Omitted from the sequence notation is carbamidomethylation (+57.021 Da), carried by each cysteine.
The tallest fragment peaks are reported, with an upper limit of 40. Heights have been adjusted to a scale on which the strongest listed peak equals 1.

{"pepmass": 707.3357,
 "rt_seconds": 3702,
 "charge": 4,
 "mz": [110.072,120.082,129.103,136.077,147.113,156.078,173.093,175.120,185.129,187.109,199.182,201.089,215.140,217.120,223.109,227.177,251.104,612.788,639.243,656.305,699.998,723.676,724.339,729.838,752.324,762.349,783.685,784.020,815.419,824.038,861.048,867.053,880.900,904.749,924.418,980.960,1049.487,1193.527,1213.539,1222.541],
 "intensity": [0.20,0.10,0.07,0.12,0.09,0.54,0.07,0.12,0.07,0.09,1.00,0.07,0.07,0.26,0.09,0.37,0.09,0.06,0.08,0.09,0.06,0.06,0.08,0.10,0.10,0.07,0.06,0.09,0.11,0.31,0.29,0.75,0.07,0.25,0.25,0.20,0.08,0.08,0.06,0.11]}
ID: LLEGEDAHLSSQQASGQSYSSREVFT (60%) / something unlisted (40%)
Labelled peaks:
ion	m/z
immonium H	110.07
immonium F	120.08
immonium Y	136.08
a2	199.18
b2	227.18
y21 3+	762.35
b23-NH3 2+	1222.54

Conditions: Sample source (organism): Homo sapiens. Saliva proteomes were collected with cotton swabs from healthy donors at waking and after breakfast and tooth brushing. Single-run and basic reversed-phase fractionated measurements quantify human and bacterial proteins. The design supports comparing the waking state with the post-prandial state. Recorded for this sample: material: saliva; clinical group: healthy; fraction: 7. The method of fragmentation was HCD.